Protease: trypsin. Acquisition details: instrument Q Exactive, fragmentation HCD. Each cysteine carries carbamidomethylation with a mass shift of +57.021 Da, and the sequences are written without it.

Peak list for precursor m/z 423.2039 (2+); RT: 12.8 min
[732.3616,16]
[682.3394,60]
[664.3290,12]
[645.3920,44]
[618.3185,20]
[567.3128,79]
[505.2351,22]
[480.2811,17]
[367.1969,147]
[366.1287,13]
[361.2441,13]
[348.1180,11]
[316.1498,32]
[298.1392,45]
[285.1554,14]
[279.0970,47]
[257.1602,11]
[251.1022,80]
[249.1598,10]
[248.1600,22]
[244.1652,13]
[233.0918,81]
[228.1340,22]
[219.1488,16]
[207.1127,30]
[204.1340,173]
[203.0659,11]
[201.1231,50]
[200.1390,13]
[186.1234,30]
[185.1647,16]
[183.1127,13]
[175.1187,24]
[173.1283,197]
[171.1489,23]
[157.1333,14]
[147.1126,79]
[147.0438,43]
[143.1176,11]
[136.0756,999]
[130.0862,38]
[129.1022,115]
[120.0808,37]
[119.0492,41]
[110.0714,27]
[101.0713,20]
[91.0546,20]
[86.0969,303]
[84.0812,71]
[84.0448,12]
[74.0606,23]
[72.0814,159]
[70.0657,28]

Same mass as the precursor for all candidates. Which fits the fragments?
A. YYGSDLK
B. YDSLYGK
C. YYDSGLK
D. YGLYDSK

Answer B: YDSLYGK. Matched b and y ions: 2 for A, 8 for B, 2 for C and 2 for D.

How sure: 99%
Peak annotations: 147.1126 y1, 204.1340 y2, 367.1969 y3, 480.2811 y4, 567.3128 y5, 682.3394 y6, 279.0970 b2, 366.1287 b3, 129.1022 y1-H2O, 130.0862 y1-NH3, 186.1234 y2-H2O, 664.3290 y6-H2O, 348.1180 b3-H2O, 251.1022 a2, 173.1283 internal SL-CO, 183.1127 internal SL-H2O, 201.1231 internal SL, 203.0659 internal DS, 298.1392 internal DSL-H2O, 316.1498 internal DSL, 84.0812 Imm-K-NH3, 86.0969 Imm-L/I, 136.0756 Imm-Y